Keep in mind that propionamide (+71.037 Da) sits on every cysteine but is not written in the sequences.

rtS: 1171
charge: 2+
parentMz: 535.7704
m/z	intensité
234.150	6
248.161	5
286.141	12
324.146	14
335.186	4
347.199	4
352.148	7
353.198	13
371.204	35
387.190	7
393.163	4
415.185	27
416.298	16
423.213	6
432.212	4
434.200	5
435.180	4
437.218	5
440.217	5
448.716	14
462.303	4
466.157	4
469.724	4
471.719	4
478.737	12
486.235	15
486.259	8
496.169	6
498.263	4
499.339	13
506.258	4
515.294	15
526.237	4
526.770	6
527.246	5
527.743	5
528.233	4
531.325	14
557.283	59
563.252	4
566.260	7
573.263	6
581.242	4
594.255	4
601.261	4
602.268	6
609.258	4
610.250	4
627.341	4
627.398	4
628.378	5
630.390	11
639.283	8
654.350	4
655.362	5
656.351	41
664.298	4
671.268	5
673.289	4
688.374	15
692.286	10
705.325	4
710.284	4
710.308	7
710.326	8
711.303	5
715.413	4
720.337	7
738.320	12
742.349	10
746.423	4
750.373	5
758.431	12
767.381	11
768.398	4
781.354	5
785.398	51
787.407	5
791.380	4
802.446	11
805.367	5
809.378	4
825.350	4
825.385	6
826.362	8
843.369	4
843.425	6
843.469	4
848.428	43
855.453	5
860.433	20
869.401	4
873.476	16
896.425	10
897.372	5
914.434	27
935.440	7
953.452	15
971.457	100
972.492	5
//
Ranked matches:
1. VGEEVWHSK (very high)
Formula: C48H71N13O15 | Matched intensity: 47% | Backbone bonds with an ion: 7 of 8 | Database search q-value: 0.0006 | Protein: Neural cell adhesion molecule 1 (NCAM1, P13591) | Protein positions: 550-558 | Protein's organism: Homo sapiens | Precursor neutral mass: 1069.526 Da | Peptide ends: one end was not made by the enzyme
Assignments: y8 971.457, y4 557.283, y6 785.398, y5 656.351, y3 371.204, y7 914.434, b4 415.185, y8^2 486.235, y8-18 953.452, int. WH 324.146, y7-18^2 448.716, y3-18 353.198, b3 286.141, y6-18 767.381, y7-18 896.425, a4 387.190, y2 234.150, precursor-18^2 526.770, int. VWH 423.213, precursor-17^2 M+1 527.743, precursor-17^2 527.246

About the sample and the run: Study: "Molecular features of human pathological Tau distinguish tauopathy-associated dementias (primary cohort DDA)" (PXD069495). The sample was obtained from Homo sapiens. Experimental condition: material: cerebral cortex; clinical group: chronic traumatic encephalopathy; extract: sarkosyl-insoluble fraction. Proteins were subjected to digestion with trypsin. Recorded on timsTOF Pro.